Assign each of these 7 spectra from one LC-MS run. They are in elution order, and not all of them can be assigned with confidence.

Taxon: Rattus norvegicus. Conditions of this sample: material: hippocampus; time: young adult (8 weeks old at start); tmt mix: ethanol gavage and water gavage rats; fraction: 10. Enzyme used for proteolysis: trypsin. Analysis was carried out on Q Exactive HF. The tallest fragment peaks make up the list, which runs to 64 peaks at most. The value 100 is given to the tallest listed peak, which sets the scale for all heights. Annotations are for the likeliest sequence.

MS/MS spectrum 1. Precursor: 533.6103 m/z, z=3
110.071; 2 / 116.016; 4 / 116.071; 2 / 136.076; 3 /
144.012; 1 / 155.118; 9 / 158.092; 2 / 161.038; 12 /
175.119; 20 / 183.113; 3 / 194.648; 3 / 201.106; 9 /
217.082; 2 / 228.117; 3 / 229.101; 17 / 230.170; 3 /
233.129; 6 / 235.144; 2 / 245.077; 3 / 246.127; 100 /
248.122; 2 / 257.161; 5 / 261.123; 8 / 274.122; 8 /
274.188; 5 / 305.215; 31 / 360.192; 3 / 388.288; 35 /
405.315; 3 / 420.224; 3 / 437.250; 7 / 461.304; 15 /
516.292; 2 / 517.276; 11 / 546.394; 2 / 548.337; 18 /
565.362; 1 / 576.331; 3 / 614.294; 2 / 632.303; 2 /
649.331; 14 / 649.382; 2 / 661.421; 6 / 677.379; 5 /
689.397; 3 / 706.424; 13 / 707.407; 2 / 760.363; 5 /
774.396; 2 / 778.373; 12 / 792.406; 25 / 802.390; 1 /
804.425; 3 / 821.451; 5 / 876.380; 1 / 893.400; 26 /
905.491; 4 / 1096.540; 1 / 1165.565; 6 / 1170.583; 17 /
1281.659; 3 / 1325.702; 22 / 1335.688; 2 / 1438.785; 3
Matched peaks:
175.119	y(1)
274.188	y(2)
437.250	y(3)
649.331	y(5)
778.373	y(6)
893.400	y(7)
1325.702	y(8)
1438.785	y(9)
274.122	b(2)
706.424	b(3)
821.451	b(4)
158.092	y(1)-NH3
257.161	y(2)-NH3
420.224	y(3)-NH3
516.292	y(4)-H2O
517.276	y(4)-NH3
632.303	y(5)-NH3
760.363	y(6)-H2O
876.380	y(7)-NH3
689.397	b(3)-NH3
804.425	b(4)-NH3
246.127	a(2)
217.082	DE-CO internal
233.129	PY-CO internal
245.077	DE internal
261.123	PY internal
360.192	PYV internal
546.394	LK(+304.21) internal
548.337	K(+304.21)D internal
661.421	LK(+304.21)D internal
677.379	K(+304.21)DE internal
792.406	K(+304.21)DED internal
136.076	imm Y
305.215	whole tag
Sequence: C(+57.02)LK(+304.21)DEDPYVR, high

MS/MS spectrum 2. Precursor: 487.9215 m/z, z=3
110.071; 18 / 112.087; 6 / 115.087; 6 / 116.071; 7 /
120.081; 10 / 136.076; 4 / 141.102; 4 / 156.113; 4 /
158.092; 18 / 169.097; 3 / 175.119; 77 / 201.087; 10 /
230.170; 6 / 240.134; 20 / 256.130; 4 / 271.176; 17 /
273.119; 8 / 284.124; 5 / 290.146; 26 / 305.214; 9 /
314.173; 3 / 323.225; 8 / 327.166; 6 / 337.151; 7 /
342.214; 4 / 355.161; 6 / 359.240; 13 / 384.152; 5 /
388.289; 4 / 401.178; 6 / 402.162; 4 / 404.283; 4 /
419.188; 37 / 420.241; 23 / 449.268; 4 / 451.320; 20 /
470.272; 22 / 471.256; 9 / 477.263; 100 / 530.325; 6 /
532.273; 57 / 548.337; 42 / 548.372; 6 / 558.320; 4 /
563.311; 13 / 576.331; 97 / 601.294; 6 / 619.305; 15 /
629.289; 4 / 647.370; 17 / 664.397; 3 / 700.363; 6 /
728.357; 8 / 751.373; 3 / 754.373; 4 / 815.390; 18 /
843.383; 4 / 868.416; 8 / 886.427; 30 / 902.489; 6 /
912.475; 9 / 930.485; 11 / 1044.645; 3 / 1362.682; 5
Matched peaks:
175.119	y(1)
290.146	y(2)
419.188	y(3)
532.273	y(4)
619.305	y(5)
815.390	y(7)
886.427	y(8)
420.241	b(1)
477.263	b(2)
576.331	b(3)
647.370	b(4)
930.485	b(7)
158.092	y(1)-NH3
273.119	y(2)-NH3
401.178	y(3)-H2O
402.162	y(3)-NH3
601.294	y(5)-H2O
700.363	y(6)-H2O
868.416	y(8)-H2O
558.320	b(3)-H2O
912.475	b(7)-H2O
449.268	a(2)
548.337	a(3)
902.489	a(7)
284.124	N(-17.03)VS internal
355.161	AN(-17.03)VS internal
112.087	imm R-NH3
305.214	whole tag
Sequence: (+304.21)-DGVAN(-17.03)VSIEDR, medium

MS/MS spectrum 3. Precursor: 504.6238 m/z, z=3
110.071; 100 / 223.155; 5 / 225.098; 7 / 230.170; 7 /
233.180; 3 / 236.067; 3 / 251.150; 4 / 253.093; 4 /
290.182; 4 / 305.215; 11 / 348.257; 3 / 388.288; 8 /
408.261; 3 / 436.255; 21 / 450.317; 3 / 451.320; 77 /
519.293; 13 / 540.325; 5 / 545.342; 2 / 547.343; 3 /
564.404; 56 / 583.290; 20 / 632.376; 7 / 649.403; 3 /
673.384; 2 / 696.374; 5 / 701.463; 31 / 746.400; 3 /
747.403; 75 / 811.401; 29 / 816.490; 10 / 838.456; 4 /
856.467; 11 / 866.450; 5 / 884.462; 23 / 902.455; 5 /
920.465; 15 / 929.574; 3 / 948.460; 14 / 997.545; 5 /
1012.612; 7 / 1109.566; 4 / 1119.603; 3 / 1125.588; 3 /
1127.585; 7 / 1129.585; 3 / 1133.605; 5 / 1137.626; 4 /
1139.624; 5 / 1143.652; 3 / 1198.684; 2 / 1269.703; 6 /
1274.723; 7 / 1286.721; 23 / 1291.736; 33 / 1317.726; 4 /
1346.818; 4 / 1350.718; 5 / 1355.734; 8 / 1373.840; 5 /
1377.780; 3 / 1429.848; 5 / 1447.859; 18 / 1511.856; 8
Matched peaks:
451.320	y(1)
564.404	y(2)
701.463	y(3)
816.490	y(4)
929.574	y(5)
436.255	b(1)
583.290	b(2)
696.374	b(3)
811.401	b(4)
948.460	b(5)
1012.612	y(6)-CH4SO
519.293	b(2)-CH4SO
632.376	b(3)-CH4SO
747.403	b(4)-CH4SO
884.462	b(5)-CH4SO
997.545	b(6)-CH4SO
408.261	a(1)
920.465	a(5)
1511.856	parent
223.155	HL-CO internal
225.098	DH-CO internal
251.150	HL internal
253.093	DH internal
110.071	imm H
305.215	whole tag
Sequence: (+304.21)-MM(+15.99)LDHLK(+304.21), high

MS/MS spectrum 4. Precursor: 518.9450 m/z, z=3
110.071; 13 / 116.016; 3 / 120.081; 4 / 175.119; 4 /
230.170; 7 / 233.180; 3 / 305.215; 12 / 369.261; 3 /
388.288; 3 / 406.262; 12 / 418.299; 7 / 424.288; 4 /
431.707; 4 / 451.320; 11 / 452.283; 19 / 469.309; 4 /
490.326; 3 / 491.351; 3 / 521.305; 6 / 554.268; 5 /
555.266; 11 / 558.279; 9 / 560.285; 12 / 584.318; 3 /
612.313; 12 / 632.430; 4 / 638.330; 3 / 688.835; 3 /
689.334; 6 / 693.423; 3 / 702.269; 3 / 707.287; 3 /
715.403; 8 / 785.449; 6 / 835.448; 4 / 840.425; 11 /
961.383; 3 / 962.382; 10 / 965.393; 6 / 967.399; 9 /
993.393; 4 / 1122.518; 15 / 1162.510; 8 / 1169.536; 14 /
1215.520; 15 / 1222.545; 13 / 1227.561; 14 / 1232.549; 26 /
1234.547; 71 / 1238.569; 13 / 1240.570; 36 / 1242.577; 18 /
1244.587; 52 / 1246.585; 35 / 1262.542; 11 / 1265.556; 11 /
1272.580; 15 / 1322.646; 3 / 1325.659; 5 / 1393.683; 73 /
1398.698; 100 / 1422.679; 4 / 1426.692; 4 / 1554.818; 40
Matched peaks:
451.320	y(1)
693.423	y(4)
452.283	b(1)
612.313	b(2)
424.288	a(1)
584.318	a(2)
1554.818	parent
120.081	imm F
305.215	whole tag
Sequence: (+304.21)-FC(+57.02)LDNGAK(+304.21) with a sodium ion in place of a proton (+21.982 Da); the site is not settled, low

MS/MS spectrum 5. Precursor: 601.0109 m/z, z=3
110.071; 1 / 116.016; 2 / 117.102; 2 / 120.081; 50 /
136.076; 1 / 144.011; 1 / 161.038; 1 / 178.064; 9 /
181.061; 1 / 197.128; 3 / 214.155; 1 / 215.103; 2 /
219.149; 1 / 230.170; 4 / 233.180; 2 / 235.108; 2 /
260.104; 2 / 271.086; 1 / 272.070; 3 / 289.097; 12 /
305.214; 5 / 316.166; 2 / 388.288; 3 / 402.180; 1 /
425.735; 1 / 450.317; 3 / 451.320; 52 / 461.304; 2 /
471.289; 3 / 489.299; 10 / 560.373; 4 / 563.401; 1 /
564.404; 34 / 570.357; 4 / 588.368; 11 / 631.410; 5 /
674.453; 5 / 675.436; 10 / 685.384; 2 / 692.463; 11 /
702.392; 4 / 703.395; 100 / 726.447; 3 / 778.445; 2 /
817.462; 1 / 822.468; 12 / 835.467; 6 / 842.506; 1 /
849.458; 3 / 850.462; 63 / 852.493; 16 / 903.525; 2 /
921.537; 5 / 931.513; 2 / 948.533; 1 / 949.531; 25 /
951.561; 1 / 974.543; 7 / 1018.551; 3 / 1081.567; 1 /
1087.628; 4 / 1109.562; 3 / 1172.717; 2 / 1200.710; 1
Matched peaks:
451.320	y(1)
564.404	y(2)
692.463	y(3)
852.493	y(4)
951.561	y(5)
489.299	b(2)
588.368	b(3)
703.395	b(4)
850.462	b(5)
949.531	b(6)
1109.562	b(7)
674.453	y(3)-H2O
675.436	y(3)-NH3
835.467	y(4)-NH3
471.289	b(2)-H2O
570.357	b(3)-H2O
685.384	b(4)-H2O
931.513	b(6)-H2O
461.304	a(2)
560.373	a(3)
822.468	a(5)
921.537	a(6)
1081.567	a(7)
215.103	VD internal
260.104	VC(+57.02) internal
289.097	C(+57.02)Q internal
402.180	C(+57.02)QL internal
120.081	imm F
305.214	whole tag
Sequence: (+304.21)-PSVDFVC(+57.02)QLK(+304.21), high

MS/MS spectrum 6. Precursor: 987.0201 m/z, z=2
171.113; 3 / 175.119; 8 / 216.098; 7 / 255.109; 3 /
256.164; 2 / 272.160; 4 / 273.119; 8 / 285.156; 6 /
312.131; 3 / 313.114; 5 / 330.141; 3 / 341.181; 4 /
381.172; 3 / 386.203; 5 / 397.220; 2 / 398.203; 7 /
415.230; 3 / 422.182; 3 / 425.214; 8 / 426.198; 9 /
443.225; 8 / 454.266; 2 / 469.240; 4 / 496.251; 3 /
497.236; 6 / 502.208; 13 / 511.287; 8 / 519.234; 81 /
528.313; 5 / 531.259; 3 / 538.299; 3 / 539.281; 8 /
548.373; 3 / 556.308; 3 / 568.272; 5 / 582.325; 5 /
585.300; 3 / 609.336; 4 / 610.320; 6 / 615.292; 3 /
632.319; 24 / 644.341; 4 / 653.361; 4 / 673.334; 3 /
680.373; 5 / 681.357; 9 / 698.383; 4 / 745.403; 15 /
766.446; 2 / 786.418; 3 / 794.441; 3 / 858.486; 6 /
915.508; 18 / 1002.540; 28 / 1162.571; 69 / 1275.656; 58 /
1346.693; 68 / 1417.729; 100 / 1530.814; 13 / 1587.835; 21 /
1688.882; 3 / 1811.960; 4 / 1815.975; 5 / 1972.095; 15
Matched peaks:
175.119	y(1)
422.182	y(3)
519.234	y(4)
632.319	y(5)
745.403	y(6)
858.486	y(7)
915.508	y(8)
1002.540	y(9)
1162.571	y(10)
1275.656	y(11)
1346.693	y(12)
1417.729	y(13)
1530.814	y(14)
1587.835	y(15)
1688.882	y(16)
171.113	b(2)
285.156	b(3)
386.203	b(4)
443.225	b(5)
556.308	b(6)
698.383	b(8)
502.208	y(4)-NH3
615.292	y(5)-NH3
425.214	b(5)-H2O
426.198	b(5)-NH3
538.299	b(6)-H2O
539.281	b(6)-NH3
609.336	b(7)-H2O
610.320	b(7)-NH3
680.373	b(8)-H2O
681.357	b(8)-NH3
794.441	b(9)-NH3
415.230	a(5)
528.313	a(6)
216.098	NT internal
255.109	GNT-H2O internal
256.164	IAA internal
272.160	TGI internal
273.119	GNT internal
330.141	GNTG internal
Sequence: LGNTGIAALC(+57.02)SGLLLPSC(+57.02)R, high

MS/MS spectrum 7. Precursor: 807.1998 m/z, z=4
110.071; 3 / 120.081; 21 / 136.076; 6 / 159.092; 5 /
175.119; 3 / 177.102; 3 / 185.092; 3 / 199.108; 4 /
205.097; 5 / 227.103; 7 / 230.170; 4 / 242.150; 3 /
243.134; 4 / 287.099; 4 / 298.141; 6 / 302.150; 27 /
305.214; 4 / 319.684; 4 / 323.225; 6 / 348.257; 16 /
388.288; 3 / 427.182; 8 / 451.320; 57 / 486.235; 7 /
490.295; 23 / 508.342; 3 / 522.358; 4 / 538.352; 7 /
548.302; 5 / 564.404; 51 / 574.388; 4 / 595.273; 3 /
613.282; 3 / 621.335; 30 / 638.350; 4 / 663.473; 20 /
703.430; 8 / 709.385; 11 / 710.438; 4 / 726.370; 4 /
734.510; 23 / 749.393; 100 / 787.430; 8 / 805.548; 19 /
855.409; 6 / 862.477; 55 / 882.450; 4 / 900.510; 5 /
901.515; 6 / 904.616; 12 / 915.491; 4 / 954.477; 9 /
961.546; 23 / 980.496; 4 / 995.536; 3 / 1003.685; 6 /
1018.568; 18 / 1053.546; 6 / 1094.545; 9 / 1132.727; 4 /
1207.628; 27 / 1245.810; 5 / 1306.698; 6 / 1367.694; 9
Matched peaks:
451.320	y(1)
564.404	y(2)
663.473	y(3)
734.510	y(4)
805.548	y(5)
904.616	y(6)
1003.685	y(7)
1132.727	y(8)
1245.810	y(9)
490.295	b(2)
621.335	b(3)
749.393	b(4)
862.477	b(5)
961.546	b(6)
1018.568	b(7)
1367.694	b(10)
177.102	GF-CO internal
199.108	PE-CO internal
205.097	GF internal
227.103	PE internal
242.150	QI internal
243.134	LE internal
298.141	PEA internal
427.182	PEAE internal
613.282	PEAESV internal
120.081	imm F
305.214	whole tag
Sequence: (+304.21)-NAMQIVGFSDPEAESVLEVVAAVLK(+304.21) selected as M+1, high